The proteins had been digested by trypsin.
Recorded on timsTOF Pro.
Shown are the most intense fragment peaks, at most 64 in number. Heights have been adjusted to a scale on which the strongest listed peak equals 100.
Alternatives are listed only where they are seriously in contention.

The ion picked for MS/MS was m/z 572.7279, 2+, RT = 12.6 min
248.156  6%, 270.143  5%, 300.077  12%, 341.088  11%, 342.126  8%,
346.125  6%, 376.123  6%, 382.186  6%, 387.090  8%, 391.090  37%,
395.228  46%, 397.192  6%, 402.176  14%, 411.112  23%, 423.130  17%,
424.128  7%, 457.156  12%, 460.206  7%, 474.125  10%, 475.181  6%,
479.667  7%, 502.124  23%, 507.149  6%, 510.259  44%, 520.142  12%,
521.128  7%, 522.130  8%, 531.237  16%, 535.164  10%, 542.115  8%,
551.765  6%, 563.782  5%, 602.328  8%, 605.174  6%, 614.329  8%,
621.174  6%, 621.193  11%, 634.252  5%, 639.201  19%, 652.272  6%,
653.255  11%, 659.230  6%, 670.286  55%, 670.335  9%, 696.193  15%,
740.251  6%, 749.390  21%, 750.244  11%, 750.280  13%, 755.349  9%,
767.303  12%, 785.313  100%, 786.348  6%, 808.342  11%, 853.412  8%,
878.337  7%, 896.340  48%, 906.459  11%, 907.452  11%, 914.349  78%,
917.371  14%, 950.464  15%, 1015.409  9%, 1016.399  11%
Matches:
1) ETEDC(cam)DFTK 99%
Modifications: carbamidomethylation on C5
Formula: C46H69N11O21S
Explained intensity: 51%
Backbone bonds with an ion: 7 of 8
Neutral mass: 1143.441 Da
Order not fixed by the main ion series: T8-K9
Fragment annotation:
248.156	y2
395.228	y3
510.259	y4
670.286	y5
785.313	y6
914.349	y7
1015.409	y8
652.272	y5-H2O
653.255	y5-NH3
767.303	y6-H2O
896.340	y7-H2O
342.126	b3-H2O
457.156	b4-H2O
346.125	int. TED
391.090	int. DC(cam)D
423.130	int. C(cam)DF